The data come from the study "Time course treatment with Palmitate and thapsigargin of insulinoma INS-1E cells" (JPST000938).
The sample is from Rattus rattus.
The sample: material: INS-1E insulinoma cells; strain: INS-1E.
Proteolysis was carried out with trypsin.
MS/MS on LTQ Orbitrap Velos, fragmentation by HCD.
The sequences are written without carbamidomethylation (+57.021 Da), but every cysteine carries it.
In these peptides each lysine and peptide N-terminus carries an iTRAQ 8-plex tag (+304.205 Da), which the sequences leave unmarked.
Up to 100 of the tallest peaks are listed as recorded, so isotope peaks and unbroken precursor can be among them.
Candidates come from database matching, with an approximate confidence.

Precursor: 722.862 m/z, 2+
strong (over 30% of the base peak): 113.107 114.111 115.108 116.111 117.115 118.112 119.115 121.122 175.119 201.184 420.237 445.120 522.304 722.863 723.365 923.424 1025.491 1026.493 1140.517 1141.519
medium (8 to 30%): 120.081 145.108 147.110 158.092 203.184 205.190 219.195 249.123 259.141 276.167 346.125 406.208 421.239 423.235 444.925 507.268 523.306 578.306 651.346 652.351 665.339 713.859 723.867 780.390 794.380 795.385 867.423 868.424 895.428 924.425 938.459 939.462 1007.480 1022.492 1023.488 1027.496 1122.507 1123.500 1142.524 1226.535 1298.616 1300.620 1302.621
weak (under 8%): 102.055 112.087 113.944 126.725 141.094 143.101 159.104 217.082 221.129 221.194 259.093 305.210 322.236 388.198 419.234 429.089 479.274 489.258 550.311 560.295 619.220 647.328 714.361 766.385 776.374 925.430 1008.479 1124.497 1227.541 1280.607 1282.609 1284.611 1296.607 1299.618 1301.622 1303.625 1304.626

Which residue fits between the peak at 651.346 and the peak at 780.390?
Gap of 129.044 observed, consistent with residue mass 129.043 for glutamate (E).

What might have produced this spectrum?
DSASEEVFTR (high)

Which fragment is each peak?
immonium E = 102.06, immonium R-NH3 = 112.09, reporter = 113.11, reporter = 114.11, reporter = 115.11, reporter = 116.11, reporter = 117.12, reporter = 118.11, reporter = 119.12, reporter = 121.12, y1-NH3 = 158.09, y1 = 175.12, internal SE = 217.08, internal FT-CO = 221.13, internal FT = 249.12, internal EE = 259.09, y2-NH3 = 259.14, y2 = 276.17, tag ion = 305.21, internal SEE = 346.13, y3-NH3 = 406.21, b1 = 420.24, b1 13C = 421.24, y3 = 423.24, a2 = 479.27, b2-H2O = 489.26, b2 = 507.27, y4 = 522.30, y4 13C = 523.31, a3 = 550.31, b3-H2O = 560.30, b3 = 578.31, b4-H2O = 647.33, y5 = 651.35, y5 13C = 652.35, b4 = 665.34, p-H2O²⁺ = 713.86, p-H2O²⁺ 13C = 714.36, p²⁺ = 722.86, p²⁺ 13C = 723.37, p²⁺ 13C2 = 723.87, a5 = 766.39, b5-H2O = 776.37, y6 = 780.39, b5 = 794.38, b5 13C = 795.39, y7 = 867.42, y7 13C = 868.42, a6 = 895.43, b6 = 923.42, b6 13C = 924.43, b6 13C2 = 925.43, y8 = 938.46, y8 13C = 939.46, y9-H2O = 1007.48, y9-H2O 13C = 1008.48, b7 = 1022.49, b7 13C = 1023.49, y9 = 1025.49, y9 13C = 1026.49, y9 13C2 = 1027.50

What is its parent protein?
Ubiquitin-protein ligase E3C (Ube3c, D3ZHB7, Rattus norvegicus), residues 415 to 424.

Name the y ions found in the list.
y1, y2, y3, y4, y5, y6, y7, y8 and y9.